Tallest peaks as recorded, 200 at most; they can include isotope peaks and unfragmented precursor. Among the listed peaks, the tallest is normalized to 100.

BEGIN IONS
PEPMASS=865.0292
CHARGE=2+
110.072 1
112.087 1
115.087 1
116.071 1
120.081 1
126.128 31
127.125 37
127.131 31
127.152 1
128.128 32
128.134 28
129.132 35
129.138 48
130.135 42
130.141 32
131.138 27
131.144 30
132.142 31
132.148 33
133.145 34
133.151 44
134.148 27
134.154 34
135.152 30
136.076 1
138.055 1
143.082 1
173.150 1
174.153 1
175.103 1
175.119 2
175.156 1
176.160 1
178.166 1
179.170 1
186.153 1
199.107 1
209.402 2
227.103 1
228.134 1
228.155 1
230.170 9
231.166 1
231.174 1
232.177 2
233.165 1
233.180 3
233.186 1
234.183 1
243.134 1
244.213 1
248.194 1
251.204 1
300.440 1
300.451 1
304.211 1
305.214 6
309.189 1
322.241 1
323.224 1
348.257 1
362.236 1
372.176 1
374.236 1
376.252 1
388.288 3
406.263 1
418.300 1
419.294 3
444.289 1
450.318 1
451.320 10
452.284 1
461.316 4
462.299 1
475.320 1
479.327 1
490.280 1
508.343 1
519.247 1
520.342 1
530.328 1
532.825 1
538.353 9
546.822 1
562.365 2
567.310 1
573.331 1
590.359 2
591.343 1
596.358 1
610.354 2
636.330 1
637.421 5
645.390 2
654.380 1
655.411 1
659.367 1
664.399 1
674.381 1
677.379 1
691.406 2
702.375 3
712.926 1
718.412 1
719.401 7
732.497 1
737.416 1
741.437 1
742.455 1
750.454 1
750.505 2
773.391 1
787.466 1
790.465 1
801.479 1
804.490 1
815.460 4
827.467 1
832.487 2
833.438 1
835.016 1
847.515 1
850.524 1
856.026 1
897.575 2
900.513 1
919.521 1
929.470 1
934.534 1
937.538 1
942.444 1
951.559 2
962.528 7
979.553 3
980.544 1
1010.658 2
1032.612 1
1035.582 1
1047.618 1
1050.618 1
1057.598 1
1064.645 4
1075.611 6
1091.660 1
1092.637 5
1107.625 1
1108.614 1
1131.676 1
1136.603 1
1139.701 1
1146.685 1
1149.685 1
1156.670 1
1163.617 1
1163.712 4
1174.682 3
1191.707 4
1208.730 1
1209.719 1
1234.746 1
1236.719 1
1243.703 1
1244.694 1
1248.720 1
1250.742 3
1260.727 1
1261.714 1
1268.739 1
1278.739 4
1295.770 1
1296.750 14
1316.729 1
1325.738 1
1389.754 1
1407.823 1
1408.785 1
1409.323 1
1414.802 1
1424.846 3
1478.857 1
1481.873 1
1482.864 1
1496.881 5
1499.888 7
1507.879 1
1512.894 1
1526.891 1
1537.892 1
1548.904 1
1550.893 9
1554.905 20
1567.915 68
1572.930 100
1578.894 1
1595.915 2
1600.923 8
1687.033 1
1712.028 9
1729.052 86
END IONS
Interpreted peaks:
  451.320 y1
  538.353 y2
  637.421 y3
  750.505 y4
  897.575 y5
  1010.658 y6
  1139.701 y7
  1268.739 y8
  461.316 b1
  590.359 b2
  719.401 b3
  832.487 b4
  979.553 b5
  490.280 b5^2+
  1092.637 b6
  546.822 b6^2+
  1191.707 b7
  596.358 b7^2+
  1278.739 b8
  520.342 y2-H2O
  732.497 y4-H2O
  1250.742 y8-H2O
  573.331 b2-NH3
  702.375 b3-NH3
  815.460 b4-NH3
  962.528 b5-NH3
  1075.611 b6-NH3
  1174.682 b7-NH3
  1260.727 b8-H2O
  1261.714 b8-NH3
  562.365 a2
  691.406 a3
  804.490 a4
  951.559 a5
  1064.645 a6
  1163.712 a7
  856.026 p-H2O^2+
  1729.052 p
  112.087 immonium R-NH3
  120.081 immonium F
  305.214 whole tag
  126.128 reporter
  127.125 reporter
  127.131 reporter
  128.128 reporter
  128.134 reporter
  129.132 reporter
  129.138 reporter
  130.135 reporter
  130.141 reporter
  131.138 reporter
  131.144 reporter
  132.142 reporter
  132.148 reporter
  133.145 reporter
  133.151 reporter
  134.148 reporter
  134.154 reporter
  135.152 reporter
Best hit: [TMTpro]-REELFIVSK[TMTpro] (prob. 99%)
PTMs: a TMTpro tag on the N-terminus and a TMTpro tag on K9 | Molecular formula: C67[13C]14H135N15[15N]4O21 | Monoisotopic mass: 1728.0431 Da | Mass error: +0.4 ppm | Backbone bonds with an ion: 8 of 8 | Protein: Aldo-keto reductase family 1 member B1 (AKR1B1, P15121) | Taxon: Homo sapiens | Observed mass: 1728.044 Da | Order taken from the database: none

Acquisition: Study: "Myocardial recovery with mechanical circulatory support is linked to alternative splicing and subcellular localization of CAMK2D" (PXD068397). Taxon: Homo sapiens. Protease used: trypsin. Instrument of acquisition: Q Exactive HF-X. Fragments with a clear isotope pattern were recalculated as singly charged ions.